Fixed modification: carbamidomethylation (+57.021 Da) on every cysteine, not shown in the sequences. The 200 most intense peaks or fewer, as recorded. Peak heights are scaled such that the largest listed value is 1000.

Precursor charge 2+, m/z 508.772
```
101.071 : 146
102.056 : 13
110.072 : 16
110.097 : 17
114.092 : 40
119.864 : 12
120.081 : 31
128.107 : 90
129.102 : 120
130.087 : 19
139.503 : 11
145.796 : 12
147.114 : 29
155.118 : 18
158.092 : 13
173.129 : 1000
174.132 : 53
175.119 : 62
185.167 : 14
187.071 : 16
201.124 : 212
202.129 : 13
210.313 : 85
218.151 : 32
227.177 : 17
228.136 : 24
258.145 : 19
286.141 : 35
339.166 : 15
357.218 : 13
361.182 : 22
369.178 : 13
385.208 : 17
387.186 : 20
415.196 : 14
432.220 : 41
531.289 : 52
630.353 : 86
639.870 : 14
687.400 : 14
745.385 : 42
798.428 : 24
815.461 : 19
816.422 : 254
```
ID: TVADVVAGER
Confidence in the match: confident, 99%
Mods: none; Intensity explained: 71%; Bonds covered: 7 of 9; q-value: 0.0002; Protein match: Protein HflC (hflC1, Q0K970); Taxon: Cupriavidus necator; Neutral mass: 1015.529 Da
Ion assignments:
ion	m/z
immonium E	102.056
y1-NH3	158.092
a2	173.129
a2 M+1	174.132
y1	175.119
int AD	187.071
b2	201.124
b2 M+1	202.129
int VAG	228.136
int VAD	286.141
y3	361.182
b4-H2O	369.178
int VADV	385.208
b4	387.186
y4-NH3	415.196
y4	432.220
y5	531.289
y6	630.353
y7	745.385
y8	816.422

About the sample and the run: Taxon: Cupriavidus necator H16. Experimental condition: strain: Re2058/pCB113 (derived from H16); material: promoter pull-down eluate from crude protein extract; medium: mineral salts medium with canola oil and urea; treatment: promoter DNA pull-down. Protease: trypsin. The mass spectrometer used for acquisition was Q Exactive HF. Peaks come from MaxQuant's processed lists, in which most multiply charged fragments are given as 1+.